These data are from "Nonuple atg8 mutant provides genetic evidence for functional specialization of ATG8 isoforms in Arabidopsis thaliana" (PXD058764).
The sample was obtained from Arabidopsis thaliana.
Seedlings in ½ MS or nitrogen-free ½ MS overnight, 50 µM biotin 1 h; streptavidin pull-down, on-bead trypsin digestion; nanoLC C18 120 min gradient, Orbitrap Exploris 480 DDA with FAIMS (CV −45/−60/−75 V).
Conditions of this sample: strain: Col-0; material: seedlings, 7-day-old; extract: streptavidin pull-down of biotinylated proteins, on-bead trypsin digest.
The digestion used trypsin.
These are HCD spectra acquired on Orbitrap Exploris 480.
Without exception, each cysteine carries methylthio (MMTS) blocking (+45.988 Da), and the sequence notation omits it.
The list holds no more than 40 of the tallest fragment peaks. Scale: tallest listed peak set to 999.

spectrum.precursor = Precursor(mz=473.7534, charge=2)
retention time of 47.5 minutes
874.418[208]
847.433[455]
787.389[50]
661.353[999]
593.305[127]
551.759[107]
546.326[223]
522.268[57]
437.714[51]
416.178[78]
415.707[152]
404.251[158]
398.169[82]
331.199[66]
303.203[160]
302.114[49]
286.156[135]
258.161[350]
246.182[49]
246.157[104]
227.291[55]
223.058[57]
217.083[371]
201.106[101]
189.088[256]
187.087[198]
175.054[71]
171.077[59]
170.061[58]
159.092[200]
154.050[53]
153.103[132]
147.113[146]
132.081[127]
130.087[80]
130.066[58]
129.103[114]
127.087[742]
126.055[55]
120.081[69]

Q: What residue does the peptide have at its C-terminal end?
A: Lysine, symbol K.

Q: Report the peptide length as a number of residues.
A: Its length is 9 residues.

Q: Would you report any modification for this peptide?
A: None.

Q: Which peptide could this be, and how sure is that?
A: VWDAATGVK
Confidence in the match: 0.99

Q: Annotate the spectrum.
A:
661.353: y7
847.433: y8
258.161: a2
546.326: y6
159.092: W immonium
303.203: y3
404.251: y4
415.707: y8-NH3^2
147.113: y1
286.156: b2
129.103: y1-H2O
130.087: y1-NH3
246.182: y2
302.114: int. WD

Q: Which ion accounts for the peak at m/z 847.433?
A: m/z 847.433, ion y8, the last 8 residues (WDAATGVK), charge 1+.

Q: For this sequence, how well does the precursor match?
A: The error is +0.3 ppm relative to the theoretical m/z of 473.7533.

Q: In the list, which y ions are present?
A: y1, y2, y3, y4, y6, y7 and y8.

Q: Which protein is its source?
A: Protein TOPLESS (TPL, Q94AI7), residues 490 to 498 (not unique: other genes encoding it, 7).